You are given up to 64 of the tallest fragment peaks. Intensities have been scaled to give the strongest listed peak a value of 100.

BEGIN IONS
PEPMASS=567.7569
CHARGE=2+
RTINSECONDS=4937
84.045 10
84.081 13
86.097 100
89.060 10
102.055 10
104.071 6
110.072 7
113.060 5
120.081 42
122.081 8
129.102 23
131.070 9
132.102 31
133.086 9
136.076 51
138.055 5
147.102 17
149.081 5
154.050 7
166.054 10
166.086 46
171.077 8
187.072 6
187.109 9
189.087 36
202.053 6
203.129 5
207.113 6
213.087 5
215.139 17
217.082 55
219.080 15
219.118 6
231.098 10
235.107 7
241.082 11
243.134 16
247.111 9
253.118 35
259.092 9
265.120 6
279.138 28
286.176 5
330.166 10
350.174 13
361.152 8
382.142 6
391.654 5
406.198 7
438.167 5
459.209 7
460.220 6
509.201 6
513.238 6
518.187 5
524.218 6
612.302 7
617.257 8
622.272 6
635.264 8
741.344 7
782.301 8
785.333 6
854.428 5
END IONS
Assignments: imm E-H2O (84.045); imm L/I (86.097); imm E (102.055); y1 (132.102); imm Y (136.076); a2 (189.087); y2-CH4SO (215.139); b2 (217.082); y2 (279.138); y3-CH4SO (286.176); b3 (330.166); y3 (350.174); int(YAM[+15.9949]) (382.142); int(IEY) (406.198); b4 (459.209); y4 (513.238); y5-CH4SO (612.302); b5 (622.272); y6-CH4SO (741.344); b6 (785.333); y7-CH4SO (854.428)
Putative peptide: SEIEYYAM[+15.9949]L (near certain, 99%)
Mass error: +3.7 ppm
Share of listed intensity explained: 48%
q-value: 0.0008
From protein: Large ribosomal subunit protein eL30 (RPL30, P62888)
Measured neutral mass: 1133.499 Da

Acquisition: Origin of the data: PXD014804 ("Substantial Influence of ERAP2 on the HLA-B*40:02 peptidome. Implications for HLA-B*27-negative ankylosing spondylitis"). Species: Homo sapiens. The sample: strain: HMy2.C1R transfected with HLA-B*40:02; material: B lymphoblastoid cells; extract: HLA class I-bound peptides (W6/32 immunoaffinity, acid elution). These peptides were analyzed without prior protease digestion. MS instrument: Q Exactive | fragmentation: HCD.